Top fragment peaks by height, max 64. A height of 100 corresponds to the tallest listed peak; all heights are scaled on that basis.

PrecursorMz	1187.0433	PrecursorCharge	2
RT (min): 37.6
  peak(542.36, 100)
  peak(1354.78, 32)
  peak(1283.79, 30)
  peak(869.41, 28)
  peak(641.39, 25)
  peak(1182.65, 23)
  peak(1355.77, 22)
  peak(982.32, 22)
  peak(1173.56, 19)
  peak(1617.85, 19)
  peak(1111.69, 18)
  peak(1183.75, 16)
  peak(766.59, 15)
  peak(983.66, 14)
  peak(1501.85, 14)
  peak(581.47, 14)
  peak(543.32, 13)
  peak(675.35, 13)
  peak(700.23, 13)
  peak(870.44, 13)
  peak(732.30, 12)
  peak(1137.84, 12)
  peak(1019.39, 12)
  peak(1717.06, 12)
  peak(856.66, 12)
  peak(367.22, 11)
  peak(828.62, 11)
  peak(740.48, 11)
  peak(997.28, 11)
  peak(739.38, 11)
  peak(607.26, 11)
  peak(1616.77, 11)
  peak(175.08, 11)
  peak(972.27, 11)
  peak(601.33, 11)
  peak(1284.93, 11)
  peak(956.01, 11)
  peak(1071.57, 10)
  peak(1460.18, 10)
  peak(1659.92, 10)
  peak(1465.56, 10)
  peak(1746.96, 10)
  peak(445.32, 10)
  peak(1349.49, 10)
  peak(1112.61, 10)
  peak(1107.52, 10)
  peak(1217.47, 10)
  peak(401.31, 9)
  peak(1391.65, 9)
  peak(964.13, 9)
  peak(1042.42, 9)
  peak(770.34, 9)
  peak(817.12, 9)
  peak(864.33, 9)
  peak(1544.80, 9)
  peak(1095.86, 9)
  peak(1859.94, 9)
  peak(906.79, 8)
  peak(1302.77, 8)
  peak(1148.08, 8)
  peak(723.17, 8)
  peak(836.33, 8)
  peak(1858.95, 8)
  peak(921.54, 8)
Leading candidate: YGMM(ox)EEDFATAELEVVPAGAAR (60%); else YGM(ox)MEEDFATAELEVVPAGAAR (40%)
Precursor neutral mass: 2372.072 Da
Fragment ions, assuming the first: 175.08 = y1 | 445.32 = y5 | 542.36 = y6 | 543.32 = y6 isotope | 641.39 = y7 | 739.38 = b6-H2O | 740.48 = y8 | 869.41 = y9 | 870.44 = y9 isotope | 1019.39 = b8 | 1111.69 = y11 | 1112.61 = y11 isotope | 1173.56 = b10-H2O | 1182.65 = y12 | 1183.75 = y12 isotope | 1283.79 = y13 | 1284.93 = y13 isotope | 1354.78 = y14 | 1355.77 = y14 isotope | 1391.65 = b12 | 1501.85 = y15 | 1616.77 = y16

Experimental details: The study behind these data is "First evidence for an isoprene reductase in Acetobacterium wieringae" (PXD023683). Digestion was done with trypsin. The instrument was Orbitrap Fusion Lumos, and the fragmentation method was HCD. Expect fragment mass errors of up to 0.5 m/z.